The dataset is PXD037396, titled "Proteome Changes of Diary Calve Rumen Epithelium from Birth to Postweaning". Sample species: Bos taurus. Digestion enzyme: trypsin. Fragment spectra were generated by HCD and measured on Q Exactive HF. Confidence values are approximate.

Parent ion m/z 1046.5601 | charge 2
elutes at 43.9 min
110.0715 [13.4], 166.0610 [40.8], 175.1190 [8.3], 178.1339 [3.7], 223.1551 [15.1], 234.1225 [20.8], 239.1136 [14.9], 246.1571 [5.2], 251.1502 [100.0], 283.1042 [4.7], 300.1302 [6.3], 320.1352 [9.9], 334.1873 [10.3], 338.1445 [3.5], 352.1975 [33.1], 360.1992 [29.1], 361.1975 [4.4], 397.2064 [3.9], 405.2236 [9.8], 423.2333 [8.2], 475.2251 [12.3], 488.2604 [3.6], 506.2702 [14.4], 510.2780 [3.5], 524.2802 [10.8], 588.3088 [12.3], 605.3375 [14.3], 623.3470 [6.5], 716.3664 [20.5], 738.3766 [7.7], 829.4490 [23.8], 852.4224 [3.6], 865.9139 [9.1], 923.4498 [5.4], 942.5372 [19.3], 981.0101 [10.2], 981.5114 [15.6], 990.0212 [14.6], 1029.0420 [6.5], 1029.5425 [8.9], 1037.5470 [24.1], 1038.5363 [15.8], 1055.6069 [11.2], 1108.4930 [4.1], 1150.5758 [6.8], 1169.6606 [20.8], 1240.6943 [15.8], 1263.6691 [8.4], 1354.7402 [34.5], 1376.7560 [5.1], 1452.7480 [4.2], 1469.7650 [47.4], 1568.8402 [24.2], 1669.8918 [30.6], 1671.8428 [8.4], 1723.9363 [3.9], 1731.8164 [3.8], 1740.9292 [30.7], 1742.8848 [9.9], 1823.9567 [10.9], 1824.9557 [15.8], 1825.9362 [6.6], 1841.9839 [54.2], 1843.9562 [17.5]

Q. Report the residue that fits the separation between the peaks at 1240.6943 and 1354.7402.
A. The spacing of 114.0459 matches asparagine (N), whose residue mass is 114.0429.

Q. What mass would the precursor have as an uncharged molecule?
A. The expression (m/z − 1.00728) × 2 evaluates to 2091.106 Da.

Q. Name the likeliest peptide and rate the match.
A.
  IHTATVDNANLLLQIDNAR 0.99

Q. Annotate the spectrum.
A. 110.0715 imm(H); 175.1190 y(1); 223.1551 a(2); 239.1136 internal-HT; 246.1571 y(2); 251.1502 b(2); 300.1302 internal-NAN; 334.1873 b(3)-H2O; 352.1975 b(3); 360.1992 y(3); 405.2236 b(4)-H2O; 423.2333 b(4); 475.2251 y(4); 506.2702 b(5)-H2O; 524.2802 b(5); 588.3088 y(5); 605.3375 b(6)-H2O; 623.3470 b(6); 716.3664 y(6); 738.3766 b(7); 829.4490 y(7); 852.4224 b(8); 923.4498 b(9); 942.5372 y(8); 981.0101 y(18)-H2O^2; 981.5114 y(18)-NH3^2; 990.0212 y(18)^2; 1037.5470 prec-H2O^2; 1055.6069 y(9); 1150.5758 b(11); 1169.6606 y(10); 1240.6943 y(11); 1263.6691 b(12); 1354.7402 y(12); 1376.7560 b(13); 1452.7480 y(13)-NH3; 1469.7650 y(13); 1568.8402 y(14); 1669.8918 y(15); 1740.9292 y(16); 1823.9567 y(17)-H2O; 1824.9557 y(17)-NH3; 1841.9839 y(17)

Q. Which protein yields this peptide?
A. Keratin, type I cytoskeletal 17 (KRT17, A1L595), residues 153 to 171 (shared; other genes: 1).

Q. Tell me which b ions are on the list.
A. b2, b3, b4, b5, b6, b7, b8, b9, b11, b12 and b13.

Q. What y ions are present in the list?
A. y1, y2, y3, y4, y5, y6, y7, y8, y9, y10, y11, y12, y13, y14, y15, y16, y17 and y18.

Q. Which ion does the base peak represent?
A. That peak, m/z 251.1502, is b(2): the first 2 residues (IH), charge 1+.